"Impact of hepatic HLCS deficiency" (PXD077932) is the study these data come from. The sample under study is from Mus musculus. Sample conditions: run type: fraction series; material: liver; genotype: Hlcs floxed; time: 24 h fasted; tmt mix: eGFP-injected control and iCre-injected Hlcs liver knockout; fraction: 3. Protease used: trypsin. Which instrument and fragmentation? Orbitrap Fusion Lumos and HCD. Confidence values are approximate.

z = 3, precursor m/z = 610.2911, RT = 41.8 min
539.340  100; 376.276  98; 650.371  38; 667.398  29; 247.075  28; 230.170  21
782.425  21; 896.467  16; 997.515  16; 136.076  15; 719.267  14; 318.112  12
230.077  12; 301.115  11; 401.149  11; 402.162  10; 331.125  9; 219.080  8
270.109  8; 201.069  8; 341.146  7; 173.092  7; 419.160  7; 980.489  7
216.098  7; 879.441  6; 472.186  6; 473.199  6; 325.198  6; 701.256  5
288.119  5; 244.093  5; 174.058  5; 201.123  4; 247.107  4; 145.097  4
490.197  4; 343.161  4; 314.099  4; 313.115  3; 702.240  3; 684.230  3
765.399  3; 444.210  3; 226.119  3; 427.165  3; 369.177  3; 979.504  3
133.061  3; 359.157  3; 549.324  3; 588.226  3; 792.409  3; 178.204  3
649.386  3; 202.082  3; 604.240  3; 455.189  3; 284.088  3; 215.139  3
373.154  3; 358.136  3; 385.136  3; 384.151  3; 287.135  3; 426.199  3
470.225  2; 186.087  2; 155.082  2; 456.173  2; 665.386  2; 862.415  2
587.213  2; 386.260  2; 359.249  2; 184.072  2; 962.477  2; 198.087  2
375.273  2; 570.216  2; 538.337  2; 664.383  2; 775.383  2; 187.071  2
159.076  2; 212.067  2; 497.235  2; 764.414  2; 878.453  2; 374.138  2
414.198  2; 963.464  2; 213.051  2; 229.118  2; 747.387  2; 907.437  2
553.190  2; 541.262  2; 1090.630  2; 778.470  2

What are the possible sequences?
MDATANDITNDQYK(tmt)
Certainty: confident, 99%
Other candidates: n/a

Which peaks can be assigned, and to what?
[(539.340, "y2"), (376.276, "y1"), (650.371, "y3-NH3"), (667.398, "y3"), (247.075, "b2"), (230.170, "intact tag"), (782.425, "y4"), (896.467, "y5"), (997.515, "y6"), (136.076, "Imm-Y"), (719.267, "b7"), (318.112, "b3"), (230.077, "internal ND"), (301.115, "internal AND"), (401.149, "b4-H2O"), (402.162, "internal TAND"), (331.125, "internal TND"), (219.080, "a2"), (270.109, "internal DAT-H2O"), (173.092, "internal AT"), (419.160, "b4"), (980.489, "y6-NH3"), (216.098, "internal TN"), (879.441, "y5-NH3"), (472.186, "b5-H2O"), (701.256, "b7-H2O"), (288.119, "internal DAT"), (244.093, "internal DQ"), (201.123, "internal DI-CO"), (145.097, "internal AT-CO"), (490.197, "b5"), (343.161, "internal NDI"), (313.115, "internal TND-H2O"), (702.240, "b7-NH3"), (765.399, "y4-NH3"), (444.210, "internal NDIT"), (979.504, "y6-H2O"), (359.157, "internal DATA"), (649.386, "y3-H2O"), (202.082, "internal ND-CO"), (604.240, "b6"), (215.139, "internal IT"), (358.136, "internal NDQ"), (287.135, "internal TAN"), (186.087, "internal AN"), (155.082, "internal AT-H2O"), (587.213, "b6-NH3"), (359.249, "y1-NH3"), (198.087, "internal TN-H2O"), (187.071, "internal DA"), (159.076, "internal DA-CO"), (764.414, "y4-H2O"), (878.453, "y5-H2O"), (414.198, "internal ANDI"), (229.118, "internal DI")]

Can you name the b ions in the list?
b2, b3, b4, b5, b6 and b7.

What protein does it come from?
Protein disulfide-isomerase A4 (Pdia4, P08003), residues 576 to 589.

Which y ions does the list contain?
y1, y2, y3, y4, y5 and y6.